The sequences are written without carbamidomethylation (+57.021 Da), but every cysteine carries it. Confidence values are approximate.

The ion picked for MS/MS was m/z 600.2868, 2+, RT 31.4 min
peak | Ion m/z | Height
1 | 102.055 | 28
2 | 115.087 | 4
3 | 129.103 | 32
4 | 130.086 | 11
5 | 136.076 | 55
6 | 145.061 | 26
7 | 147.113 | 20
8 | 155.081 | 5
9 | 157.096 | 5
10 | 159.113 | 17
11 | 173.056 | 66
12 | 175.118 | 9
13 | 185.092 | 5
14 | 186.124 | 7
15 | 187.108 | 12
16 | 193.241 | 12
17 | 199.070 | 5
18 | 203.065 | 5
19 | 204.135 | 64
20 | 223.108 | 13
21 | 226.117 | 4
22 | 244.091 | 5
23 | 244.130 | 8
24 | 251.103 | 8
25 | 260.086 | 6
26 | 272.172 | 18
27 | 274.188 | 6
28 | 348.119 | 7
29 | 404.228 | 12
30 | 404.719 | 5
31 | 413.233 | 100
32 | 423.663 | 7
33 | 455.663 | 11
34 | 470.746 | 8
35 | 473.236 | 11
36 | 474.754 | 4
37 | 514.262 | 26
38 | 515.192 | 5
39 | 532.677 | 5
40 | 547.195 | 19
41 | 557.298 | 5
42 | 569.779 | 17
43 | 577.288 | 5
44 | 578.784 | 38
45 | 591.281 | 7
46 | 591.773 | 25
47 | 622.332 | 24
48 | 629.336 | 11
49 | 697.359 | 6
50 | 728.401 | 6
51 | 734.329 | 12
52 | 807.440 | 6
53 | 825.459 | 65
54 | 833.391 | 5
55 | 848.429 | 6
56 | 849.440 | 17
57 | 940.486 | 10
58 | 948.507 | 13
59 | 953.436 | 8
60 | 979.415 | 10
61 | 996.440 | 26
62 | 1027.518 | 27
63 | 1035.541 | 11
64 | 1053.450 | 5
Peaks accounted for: 147.11 y1; 204.14 y2; 473.24 y5; 629.34 y6; 728.40 y7; 825.46 y8; 413.23 y8(2+); 940.49 y9; 470.75 y9(2+); 1027.52 y10; 514.26 y10(2+); 173.06 b1; 260.09 b2; 996.44 b9; 129.10 y1-H2O; 130.09 y1-NH3; 186.12 y2-H2O; 187.11 y2-NH3; 404.23 y8-H2O(2+); 404.72 y8-NH3(2+); 979.42 b9-NH3; 145.06 a1; 591.28 parent-H2O(2+); 591.77 parent-NH3(2+); 155.08 internal GP; 203.07 internal SD; 622.33 internal PVRGPD; 102.06 E immonium
Potential peptides:
1. [+43.0058]-ESDPVRGPDGK, probability 99%
Modifications: carbamylation on the N-terminus; Theoretical neutral mass: 1198.5578 Da; Cleavages seen: 8 of 10; From protein: Serine protease inhibitor Kazal-type 5 (SPINK5, Q9NQ38); Observed mass: 1198.559 Da

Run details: Species: Homo sapiens. The sample: material: saliva; clinical group: healthy; fraction: 1. Protease: trypsin. Peptides were fragmented with HCD.